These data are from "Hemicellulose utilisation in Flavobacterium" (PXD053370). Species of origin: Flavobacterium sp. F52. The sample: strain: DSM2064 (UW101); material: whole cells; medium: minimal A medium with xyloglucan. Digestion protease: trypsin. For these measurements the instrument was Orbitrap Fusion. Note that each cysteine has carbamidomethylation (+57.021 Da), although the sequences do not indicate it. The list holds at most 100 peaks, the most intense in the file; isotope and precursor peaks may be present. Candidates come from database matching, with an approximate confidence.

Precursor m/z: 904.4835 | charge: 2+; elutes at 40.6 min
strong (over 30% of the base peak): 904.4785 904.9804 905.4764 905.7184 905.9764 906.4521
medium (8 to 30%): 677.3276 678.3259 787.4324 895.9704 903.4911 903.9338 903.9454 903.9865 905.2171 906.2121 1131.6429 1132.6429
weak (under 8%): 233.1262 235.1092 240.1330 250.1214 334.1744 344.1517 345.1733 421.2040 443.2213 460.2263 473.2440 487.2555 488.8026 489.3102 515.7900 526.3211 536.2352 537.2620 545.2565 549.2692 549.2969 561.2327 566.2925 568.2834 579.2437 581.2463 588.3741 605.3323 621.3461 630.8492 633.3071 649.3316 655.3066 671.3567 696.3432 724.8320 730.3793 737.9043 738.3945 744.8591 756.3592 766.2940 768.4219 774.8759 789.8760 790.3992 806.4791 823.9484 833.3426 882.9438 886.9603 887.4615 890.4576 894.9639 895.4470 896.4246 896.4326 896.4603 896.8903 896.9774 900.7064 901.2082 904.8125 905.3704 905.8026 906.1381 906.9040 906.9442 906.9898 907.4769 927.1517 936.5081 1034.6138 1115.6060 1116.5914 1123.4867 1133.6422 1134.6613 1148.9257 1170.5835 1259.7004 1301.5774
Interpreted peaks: 489.3102 y4, 588.3741 y5, 806.4791 y7, 1131.6429 y10, 1259.7004 y11, 737.9043 y14 2+, 787.4324 y15 2+, 235.1092 b2, 334.1744 b3, 421.2040 b4, 549.2692 b6, 677.3276 b7, 621.3461 y11-H2O 2+, 460.2263 b5-H2O, 756.3592 b8-H2O, 649.3316 a7, 895.9704 precursor-NH3 2+, 678.3259 b7 M+1, 1132.6429 y10 M+1, 1133.6422 y10 M+2
Peptide call: YAVSGAQPVEAFVQTIK, firm, 99%
Error: +0.5 ppm | Intensity explained: 18% | Bonds covered: 8 of 16 | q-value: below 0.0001 | Neutral mass: 1806.952 Da | Stretches of unproven order: Y1-A2, G5-A6, P8-E10, A11-F12, Q14-K17